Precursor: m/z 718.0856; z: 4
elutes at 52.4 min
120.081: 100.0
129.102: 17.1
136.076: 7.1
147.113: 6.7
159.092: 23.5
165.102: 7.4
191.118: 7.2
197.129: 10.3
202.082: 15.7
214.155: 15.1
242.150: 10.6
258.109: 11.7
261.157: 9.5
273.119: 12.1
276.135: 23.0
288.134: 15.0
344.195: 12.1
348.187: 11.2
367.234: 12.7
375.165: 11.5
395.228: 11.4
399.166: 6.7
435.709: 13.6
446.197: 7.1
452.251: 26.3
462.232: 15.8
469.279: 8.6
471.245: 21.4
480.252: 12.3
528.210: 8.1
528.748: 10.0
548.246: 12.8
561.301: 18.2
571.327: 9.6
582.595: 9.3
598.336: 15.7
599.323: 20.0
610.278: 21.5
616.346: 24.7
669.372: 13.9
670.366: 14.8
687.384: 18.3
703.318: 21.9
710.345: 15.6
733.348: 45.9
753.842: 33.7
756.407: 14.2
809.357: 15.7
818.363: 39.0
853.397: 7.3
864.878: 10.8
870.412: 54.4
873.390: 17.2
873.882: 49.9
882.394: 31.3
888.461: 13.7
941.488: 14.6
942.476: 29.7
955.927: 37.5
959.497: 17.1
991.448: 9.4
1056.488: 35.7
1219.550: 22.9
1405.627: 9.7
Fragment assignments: 147.11 y1; 261.16 y2; 348.19 y3; 462.23 y4; 561.30 y5; 733.35 y7; 870.41 y8; 435.71 y8^2+; 1056.49 y9; 528.75 y9^2+; 1219.55 y10; 610.28 y10^2+; 1405.63 y11; 703.32 y11^2+; 753.84 y12^2+; 818.36 y13^2+; 882.39 y14^2+; 955.93 y15^2+; 991.45 y16^2+; 242.15 b2; 469.28 b5; 616.35 b6; 687.38 b7; 888.46 b9; 959.50 b10; 129.10 y1-18; 809.36 y13-18^2+; 873.39 y14-18^2+; 873.88 y14-17^2+; 395.23 b4-17; 452.25 b5-17; 598.34 b6-18; 599.32 b6-17; 669.37 b7-18; 756.41 b8-18; 941.49 b10-18; 942.48 b10-17; 214.16 a2; 202.08 int SN; 258.11 int QE; 273.12 int ASN; 276.14 int FQ; 288.13 int TW; 120.08 imm(F); 136.08 imm(Y); 159.09 imm(W)
Leading candidate: QLGLGFASNAFQETWYWHGDVNSNK
Estimated confidence: 99%
Mods: none
Elemental formula: C131H181N35O39
Calculated mass: 2868.3256 Da
Explained intensity: 84%
Cleavages seen: 19 of 24
Protein: Lysyl oxidase homolog 2 (LOXL2, Q9Y4K0)
Residues: 479-503
Species: Homo sapiens
Neutral mass: 2868.313 Da

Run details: Sample source (organism): Homo sapiens. enzyme=trypsin. These are HCD spectra.